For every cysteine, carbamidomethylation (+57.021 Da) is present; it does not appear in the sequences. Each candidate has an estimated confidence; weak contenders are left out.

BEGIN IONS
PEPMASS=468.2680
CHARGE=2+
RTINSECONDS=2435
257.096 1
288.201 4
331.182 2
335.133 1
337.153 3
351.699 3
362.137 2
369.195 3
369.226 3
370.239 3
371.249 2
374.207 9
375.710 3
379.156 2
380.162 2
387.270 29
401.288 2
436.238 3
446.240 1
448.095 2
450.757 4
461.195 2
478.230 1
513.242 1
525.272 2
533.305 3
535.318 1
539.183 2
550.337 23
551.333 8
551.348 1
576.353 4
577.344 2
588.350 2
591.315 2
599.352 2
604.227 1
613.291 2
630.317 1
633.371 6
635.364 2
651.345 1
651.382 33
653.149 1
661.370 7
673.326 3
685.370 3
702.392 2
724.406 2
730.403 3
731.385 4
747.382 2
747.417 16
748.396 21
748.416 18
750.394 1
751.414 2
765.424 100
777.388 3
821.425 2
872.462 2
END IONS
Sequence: GINTYVIR (confident)
Calculated monoisotopic mass: 934.5236 Da | Share of listed intensity explained: 66% | Protein: Starch-binding associating with outer membrane (SAMN05444388_101373, A0A1M5GES7) | Position in protein: 403-410
Matched peaks: 288.201 y2+ +IR, 387.270 y3+ +V, 550.337 y4+ +Y, 651.382 y5+ +T, 765.424 y6+ +N, 370.239 y3-NH3+, 533.305 y4-NH3+, 633.371 y5-H2O+, 747.417 y6-H2O+, 748.396 y6-NH3+, 374.207 y6-H2O++, 630.317 b6-H2O+, 478.230 internal NTYV

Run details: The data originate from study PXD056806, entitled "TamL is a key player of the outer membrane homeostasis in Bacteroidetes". Derived from Flavobacterium johnsoniae. Sample details: medium: CYE medium. enzyme=trypsin. Spectrometer: timsTOF Pro.